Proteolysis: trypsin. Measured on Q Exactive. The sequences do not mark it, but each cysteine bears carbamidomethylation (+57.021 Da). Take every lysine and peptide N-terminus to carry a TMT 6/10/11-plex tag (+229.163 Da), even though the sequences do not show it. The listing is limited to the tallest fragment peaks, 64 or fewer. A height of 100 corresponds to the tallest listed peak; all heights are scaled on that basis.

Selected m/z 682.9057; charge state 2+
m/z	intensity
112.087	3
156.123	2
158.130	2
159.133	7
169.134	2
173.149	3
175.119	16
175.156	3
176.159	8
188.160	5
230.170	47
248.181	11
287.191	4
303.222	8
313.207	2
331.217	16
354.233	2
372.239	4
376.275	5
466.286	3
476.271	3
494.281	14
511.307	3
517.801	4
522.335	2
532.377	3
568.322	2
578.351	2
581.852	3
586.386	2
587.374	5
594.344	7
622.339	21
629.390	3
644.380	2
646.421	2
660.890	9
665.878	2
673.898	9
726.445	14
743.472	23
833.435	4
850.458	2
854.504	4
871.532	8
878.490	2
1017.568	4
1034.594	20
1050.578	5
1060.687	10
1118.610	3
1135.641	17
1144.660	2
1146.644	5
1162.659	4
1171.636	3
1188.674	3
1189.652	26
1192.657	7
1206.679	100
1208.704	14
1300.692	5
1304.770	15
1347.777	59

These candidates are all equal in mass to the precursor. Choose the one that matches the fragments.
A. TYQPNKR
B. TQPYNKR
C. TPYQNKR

Candidate A: TYQPNKR.

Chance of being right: 99%
Peak identities:
y1: 175.119
y2: 532.377
y3: 646.421
y4: 743.472
y4++: 372.239
y5: 871.532
y6: 1034.594
y6++: 517.801
b1: 331.217
b2: 494.281
b3: 622.339
b5: 833.435
y3-NH3: 629.390
y4-NH3: 726.445
y5-NH3: 854.504
y6-NH3: 1017.568
b2-H2O: 476.271
a1: 303.222
a2: 466.286
a3: 594.344
p-H2O++: 673.898
R-NH3 immonium: 112.087
tag ion: 230.170